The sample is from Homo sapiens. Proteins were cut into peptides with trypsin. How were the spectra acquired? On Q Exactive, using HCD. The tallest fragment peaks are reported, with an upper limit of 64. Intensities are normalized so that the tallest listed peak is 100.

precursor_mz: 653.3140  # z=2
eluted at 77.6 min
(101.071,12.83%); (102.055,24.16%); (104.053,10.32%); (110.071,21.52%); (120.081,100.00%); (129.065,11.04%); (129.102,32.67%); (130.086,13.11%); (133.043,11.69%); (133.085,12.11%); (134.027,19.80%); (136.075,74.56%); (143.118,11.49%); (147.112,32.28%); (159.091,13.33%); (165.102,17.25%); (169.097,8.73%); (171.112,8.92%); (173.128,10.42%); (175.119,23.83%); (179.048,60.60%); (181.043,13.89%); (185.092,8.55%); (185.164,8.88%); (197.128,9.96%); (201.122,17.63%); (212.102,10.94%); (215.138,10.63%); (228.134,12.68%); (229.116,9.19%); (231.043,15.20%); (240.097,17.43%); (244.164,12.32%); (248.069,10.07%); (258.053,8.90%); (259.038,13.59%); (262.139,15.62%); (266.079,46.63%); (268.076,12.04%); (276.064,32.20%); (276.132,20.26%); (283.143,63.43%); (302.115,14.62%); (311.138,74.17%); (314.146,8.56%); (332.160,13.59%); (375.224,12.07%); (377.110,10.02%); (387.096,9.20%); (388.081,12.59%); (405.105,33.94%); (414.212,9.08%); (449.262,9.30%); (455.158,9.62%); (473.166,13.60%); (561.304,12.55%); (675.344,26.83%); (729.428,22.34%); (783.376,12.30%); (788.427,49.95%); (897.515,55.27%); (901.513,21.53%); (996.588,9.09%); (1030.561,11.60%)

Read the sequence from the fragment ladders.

The neutral mass calculated from the precursor m/z 653.3140 and charge 2+ is 1304.613 Da.

y ladder, starting at 19.018 for water plus a proton, read from the C-terminus:
y1 147.112: +128.094 = K
y2 262.139: +115.027 = D
y3 375.224: +113.085 = L/I
y4 561.304: +186.080 = W
y5 675.344: +114.040 = N
y6 788.427: +113.083 = L/I
y7 901.513: +113.086 = L/I
y8 1030.561: +129.048 = E
Gap between the last y ion and the whole peptide (MH+): 275.06 = possibly C(+57.02) + D

b series | from N-terminus | start H+ (1.007):
b2 276.064: +275.057 = possibly C(+57.02) + D
b3 405.105: +129.041 = E

Combined: (275.057 Da)ELLNWLDK. These steps give only the mass of each gap. Leu and Ile weigh the same, so both are written L.

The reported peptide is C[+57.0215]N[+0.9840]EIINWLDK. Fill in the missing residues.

275.057 Da is C[+57.0215]N[+0.9840], whose residues add up to 275.058.
Calculated mass 1304.607 Da; observed 1304.613 Da.

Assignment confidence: almost certain, 99%
Peak labels:
* 147.112 = y1
* 262.139 = y2
* 375.224 = y3
* 561.304 = y4
* 675.344 = y5
* 788.427 = y6
* 901.513 = y7
* 1030.561 = y8
* 276.064 = b2
* 405.105 = b3
* 129.102 = y1-H2O
* 130.086 = y1-NH3
* 258.053 = b2-H2O
* 259.038 = b2-NH3
* 387.096 = b3-H2O
* 388.081 = b3-NH3
* 133.043 = a1
* 248.069 = a2
* 377.110 = a3
* 414.212 = int INW
* 102.055 = Imm-E
* 159.091 = Imm-W